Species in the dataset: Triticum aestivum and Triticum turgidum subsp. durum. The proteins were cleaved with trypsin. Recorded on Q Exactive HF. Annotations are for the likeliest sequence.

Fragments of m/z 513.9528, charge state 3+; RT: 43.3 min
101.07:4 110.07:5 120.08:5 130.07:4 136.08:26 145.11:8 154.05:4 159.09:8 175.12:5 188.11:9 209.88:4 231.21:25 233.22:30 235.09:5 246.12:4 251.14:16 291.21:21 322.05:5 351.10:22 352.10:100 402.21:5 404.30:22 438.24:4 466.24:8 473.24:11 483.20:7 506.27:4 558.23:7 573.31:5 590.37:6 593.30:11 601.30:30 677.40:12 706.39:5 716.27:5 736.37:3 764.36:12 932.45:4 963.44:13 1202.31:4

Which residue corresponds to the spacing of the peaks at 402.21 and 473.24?
Gap of 71.03 observed, consistent with residue mass 71.04 for alanine (A).

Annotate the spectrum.
101.07,imm Q
136.08,imm Y
145.11,intact tag
159.09,imm W
291.21,y1
402.21,b2
404.30,y2
473.24,b3
573.31,a4
590.37,y3
601.30,b4
677.40,y4
736.37,a5
764.36,b5
932.45,b7-H2O

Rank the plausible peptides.
  [iTRAQ4plex]-EQAQYVSWLK[iTRAQ4plex], probability 0.99

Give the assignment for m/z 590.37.
mz=590.37; ion=y3; description=the last 3 residues (WLK), charge 1+

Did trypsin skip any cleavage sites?
None were missed.

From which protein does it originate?
Mitochondrial glycoprotein (TRITD_5Av1G104650, A0A9R0TNS2, Triticum turgidum), residues 193 to 202 (other genes whose proteins hold it: 2).

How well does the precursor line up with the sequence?
The expected m/z is 513.9518, making the error +1.9 ppm.